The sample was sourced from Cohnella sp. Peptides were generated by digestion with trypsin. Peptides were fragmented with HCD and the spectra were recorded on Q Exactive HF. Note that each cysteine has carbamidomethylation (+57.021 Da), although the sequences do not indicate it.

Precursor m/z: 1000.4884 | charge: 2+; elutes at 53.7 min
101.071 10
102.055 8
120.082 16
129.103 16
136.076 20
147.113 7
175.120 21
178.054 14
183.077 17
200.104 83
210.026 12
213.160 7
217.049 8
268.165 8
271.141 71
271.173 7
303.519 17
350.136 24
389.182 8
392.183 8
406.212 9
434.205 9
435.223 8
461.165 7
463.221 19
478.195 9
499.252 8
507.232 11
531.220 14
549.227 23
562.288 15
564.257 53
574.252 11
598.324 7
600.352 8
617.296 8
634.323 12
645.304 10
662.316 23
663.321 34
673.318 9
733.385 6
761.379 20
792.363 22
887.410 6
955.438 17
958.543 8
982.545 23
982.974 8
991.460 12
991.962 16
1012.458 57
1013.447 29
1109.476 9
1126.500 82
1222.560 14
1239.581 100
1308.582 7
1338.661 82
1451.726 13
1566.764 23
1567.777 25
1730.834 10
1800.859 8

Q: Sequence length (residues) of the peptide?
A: The peptide is 19 residues long.

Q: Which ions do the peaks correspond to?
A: 1239.581: y12; 200.104: b2; 1338.661: y13; 1126.500: y11; 271.141: b3; 1012.458: y10; 564.257: y6; 663.321: y7; 1567.777: y15 isotope; 350.136: int(AYD); 662.316: b6; 549.227: b5; 1566.764: y15; 792.363: y8; 175.120: y1; 136.076: immonium Y; 761.379: b7; 463.221: int(AYDI); 183.077: b2-NH3; 955.438: y9; 991.962: parent-NH3++; 531.220: b5-H2O; 1222.560: y12-NH3; 1451.726: y14; 991.460: parent-H2O++; 634.323: a6; 507.232: y5; 101.071: immonium Q; 645.304: y7-H2O; 406.212: a4; 478.195: int(QAYD); 434.205: b4; 1109.476: y11-NH3; 102.055: immonium E; 1800.859: y17; 392.183: int(YDI); 213.160: int(IV); 733.385: a7

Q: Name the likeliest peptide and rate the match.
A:
1. AQAYDIVLNGYEVGGGSMR: 0.99

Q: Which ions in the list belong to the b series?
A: b2, b3, b4, b5, b6 and b7.

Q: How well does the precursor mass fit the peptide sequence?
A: Compared with the calculated m/z (1000.4807), the error amounts to +7.7 ppm.